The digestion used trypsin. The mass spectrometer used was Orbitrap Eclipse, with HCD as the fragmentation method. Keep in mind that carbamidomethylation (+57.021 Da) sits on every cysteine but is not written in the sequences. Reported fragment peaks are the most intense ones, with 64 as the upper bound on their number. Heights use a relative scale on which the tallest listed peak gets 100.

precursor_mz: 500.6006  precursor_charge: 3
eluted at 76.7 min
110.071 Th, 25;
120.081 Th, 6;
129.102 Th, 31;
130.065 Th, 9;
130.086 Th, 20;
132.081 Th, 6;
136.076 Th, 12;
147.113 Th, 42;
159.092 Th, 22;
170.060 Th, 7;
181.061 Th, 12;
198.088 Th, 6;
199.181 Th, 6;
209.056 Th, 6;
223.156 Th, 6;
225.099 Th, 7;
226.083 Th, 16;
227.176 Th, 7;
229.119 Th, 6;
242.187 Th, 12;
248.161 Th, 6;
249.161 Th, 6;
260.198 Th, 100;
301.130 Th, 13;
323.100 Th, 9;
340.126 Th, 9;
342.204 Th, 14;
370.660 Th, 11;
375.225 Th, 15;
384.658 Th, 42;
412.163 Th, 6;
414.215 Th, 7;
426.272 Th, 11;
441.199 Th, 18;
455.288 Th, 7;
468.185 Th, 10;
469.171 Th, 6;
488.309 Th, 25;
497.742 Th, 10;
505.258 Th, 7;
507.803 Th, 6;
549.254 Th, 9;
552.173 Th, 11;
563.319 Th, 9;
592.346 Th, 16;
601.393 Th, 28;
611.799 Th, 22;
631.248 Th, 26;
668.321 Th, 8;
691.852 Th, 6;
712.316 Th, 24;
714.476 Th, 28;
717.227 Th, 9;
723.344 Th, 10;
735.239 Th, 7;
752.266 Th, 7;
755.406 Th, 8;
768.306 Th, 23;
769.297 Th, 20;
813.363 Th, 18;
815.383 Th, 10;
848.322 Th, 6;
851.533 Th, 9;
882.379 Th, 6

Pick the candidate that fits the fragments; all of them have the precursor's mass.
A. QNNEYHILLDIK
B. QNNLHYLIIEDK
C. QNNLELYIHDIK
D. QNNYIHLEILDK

A. Ion types: b and y; matched: 9 for A, 1 for B, 3 for C and 3 for D.

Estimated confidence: confident
Peak annotations: 147.113 (y1); 260.198 (y2); 375.225 (y3); 488.309 (y4); 601.393 (y5); 714.476 (y6); 851.533 (y7); 426.272 (y7++); 507.803 (y8++); 129.102 (y1-H2O); 130.086 (y1-NH3); 242.187 (y2-H2O); 563.319 (y9-H2O++); 225.099 (b2-H2O); 226.083 (b2-NH3); 340.126 (b3-NH3); 468.185 (b4-H2O); 469.171 (b4-NH3); 631.248 (b5-H2O); 768.306 (b6-H2O); 769.297 (b6-NH3); 384.658 (b6-H2O++); 882.379 (b7-NH3); 441.199 (b7-H2O++); 497.742 (b8-H2O++); 611.799 (b10-H2O++); 199.181 (internal-IL-CO); 227.176 (internal-IL); 229.119 (internal-LD); 301.130 (internal-YH); 342.204 (internal-LLD); 414.215 (internal-YHI); 455.288 (internal-ILLD); 110.071 (imm(H)); 136.076 (imm(Y))